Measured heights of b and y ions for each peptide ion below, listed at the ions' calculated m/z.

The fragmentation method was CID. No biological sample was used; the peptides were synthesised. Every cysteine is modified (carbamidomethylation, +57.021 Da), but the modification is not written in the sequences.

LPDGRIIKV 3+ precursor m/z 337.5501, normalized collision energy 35
800.4988=1 [y7]
765.4617=1 [b7]
685.4719=3 [y6]
652.3777=3 [b6]
539.2936=1 [b5]
472.3493=1 [y4]
449.2794=1000 [y8^2+]
447.2820=16 [b8^2+]
400.7531=158 [y7^2+]
383.2345=1 [b7^2+]
383.1925=1 [b4]
359.2653=2 [y3]
343.2396=36 [y6^2+]
326.1711=23 [b3]
270.1505=2 [b5^2+]
246.1812=4 [y2]
211.1441=22 [b2]
180.1363=1 [y3^2+]
118.0863=4 [y1]